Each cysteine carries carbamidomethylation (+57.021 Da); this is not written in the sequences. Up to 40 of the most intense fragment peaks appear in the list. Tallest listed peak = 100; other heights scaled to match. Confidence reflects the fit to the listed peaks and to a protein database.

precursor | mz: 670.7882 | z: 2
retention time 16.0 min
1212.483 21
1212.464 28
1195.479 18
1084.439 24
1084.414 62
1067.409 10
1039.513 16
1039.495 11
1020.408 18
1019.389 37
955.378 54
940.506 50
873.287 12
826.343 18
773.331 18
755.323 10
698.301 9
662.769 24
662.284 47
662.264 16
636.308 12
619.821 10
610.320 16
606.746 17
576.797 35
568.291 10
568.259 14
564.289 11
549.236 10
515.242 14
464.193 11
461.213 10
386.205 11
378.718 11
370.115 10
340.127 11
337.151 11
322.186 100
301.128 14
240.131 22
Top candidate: KQEEEEMDFR
How sure: 99%
Formula: C55H85N15O22S; Share of listed intensity explained: 55%; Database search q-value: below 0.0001; Measured neutral mass: 1339.562 Da
Ion assignments: 240.13 is b2-NH3 | 322.19 is y2 | 386.21 is b3 | 515.24 is b4 | 568.26 is y4 | 606.75 is y9^2 | 662.28 is parent-NH3^2 | 755.32 is b6-H2O | 773.33 is b6 | 826.34 is y6 | 955.38 is y7 | 1019.39 is b8 | 1067.41 is y8-NH3 | 1084.41 is y8 | 1195.48 is y9-NH3 | 1212.48 is y9

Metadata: Sample species: Homo sapiens. Proteolytic enzyme: trypsin. Instrument: autoflex.